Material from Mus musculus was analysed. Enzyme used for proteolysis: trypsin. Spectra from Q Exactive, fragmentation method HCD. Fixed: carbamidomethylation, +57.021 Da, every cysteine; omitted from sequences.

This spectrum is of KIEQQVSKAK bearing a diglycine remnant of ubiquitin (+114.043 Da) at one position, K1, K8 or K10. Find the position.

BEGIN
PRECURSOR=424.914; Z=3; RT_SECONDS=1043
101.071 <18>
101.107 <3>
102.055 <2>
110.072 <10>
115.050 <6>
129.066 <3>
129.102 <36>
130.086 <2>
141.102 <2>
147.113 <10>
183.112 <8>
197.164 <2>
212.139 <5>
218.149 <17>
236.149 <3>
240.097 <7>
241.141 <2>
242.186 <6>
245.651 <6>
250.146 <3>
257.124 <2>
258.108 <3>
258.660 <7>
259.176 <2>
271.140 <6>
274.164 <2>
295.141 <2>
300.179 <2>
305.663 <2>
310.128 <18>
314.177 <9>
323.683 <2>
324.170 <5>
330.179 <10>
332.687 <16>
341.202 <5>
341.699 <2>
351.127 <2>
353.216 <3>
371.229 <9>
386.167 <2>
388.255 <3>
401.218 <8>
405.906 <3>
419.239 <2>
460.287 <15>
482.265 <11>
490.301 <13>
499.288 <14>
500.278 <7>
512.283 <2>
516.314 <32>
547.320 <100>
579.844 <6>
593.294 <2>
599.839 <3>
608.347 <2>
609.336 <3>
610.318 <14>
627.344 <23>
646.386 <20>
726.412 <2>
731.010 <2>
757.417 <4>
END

K8 fits y1 at 147.113 and y2 at 218.149; the alternative, K10, fails to. The assignment to K8 agrees with y4 at 547.320, b5 at 627.344 and y5 at 646.386, while the assignment to K1 does not. The site turns out to be K8: KIEQQVSK[+114.0429]AK.

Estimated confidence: 99%
Ion assignments: 101.071 (imm Q); 101.107 (a1); 102.055 (imm E); 129.102 (y1-H2O); 130.086 (y1-NH3); 147.113 (y1); 218.149 (y2); 240.097 (EQ-H2O internal); 241.141 (b4-H2O++); 242.186 (b2); 250.146 (b4++); 257.124 (QQ internal); 258.108 (EQ internal); 274.164 (y4++); 305.663 (b5-NH3++); 314.177 (b5++); 330.179 (SK[+114.0429] internal); 353.216 (b3-H2O); 371.229 (b3); 386.167 (EQQ internal); 419.239 (prec-NH3+++); 460.287 (y3); 482.265 (b4-NH3); 499.288 (b4); 500.278 (VSK[+114.0429]A internal); 547.320 (y4); 609.336 (b5-H2O); 610.318 (b5-NH3); 627.344 (b5); 646.386 (y5); 726.412 (b6); 757.417 (y6-NH3)